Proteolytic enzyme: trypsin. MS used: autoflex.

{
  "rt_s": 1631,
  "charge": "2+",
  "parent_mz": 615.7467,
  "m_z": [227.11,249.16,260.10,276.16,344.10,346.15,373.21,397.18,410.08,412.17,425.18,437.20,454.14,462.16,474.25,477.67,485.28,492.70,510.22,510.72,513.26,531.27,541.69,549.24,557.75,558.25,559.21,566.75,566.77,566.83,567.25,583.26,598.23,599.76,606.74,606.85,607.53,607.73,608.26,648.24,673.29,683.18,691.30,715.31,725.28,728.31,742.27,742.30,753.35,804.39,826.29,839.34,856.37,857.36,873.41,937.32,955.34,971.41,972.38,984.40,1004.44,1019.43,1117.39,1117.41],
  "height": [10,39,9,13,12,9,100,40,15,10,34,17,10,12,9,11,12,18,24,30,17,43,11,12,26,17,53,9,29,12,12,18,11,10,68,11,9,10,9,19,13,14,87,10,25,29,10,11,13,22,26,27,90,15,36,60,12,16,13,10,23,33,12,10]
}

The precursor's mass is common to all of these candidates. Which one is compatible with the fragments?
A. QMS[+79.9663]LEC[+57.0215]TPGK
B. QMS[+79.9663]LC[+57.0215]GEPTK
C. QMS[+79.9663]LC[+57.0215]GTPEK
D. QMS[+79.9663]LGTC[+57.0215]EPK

C, peptide QMS[+79.9663]LC[+57.0215]GTPEK.

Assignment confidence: 99%
Ions assigned: 260.10 is b2, 276.16 is y2, 373.21 is y3, 410.08 is b3-17, 437.20 is y8-98(2+), 474.25 is y4, 513.26 is y5-18, 531.27 is y5, 606.74 is parent-18(2+), 673.29 is y6-18, 683.18 is b5-17, 691.30 is y6, 804.39 is y7, 857.36 is b8-98, 873.41 is y8-98, 937.32 is b8-18, 955.34 is b8, 1004.44 is y9-98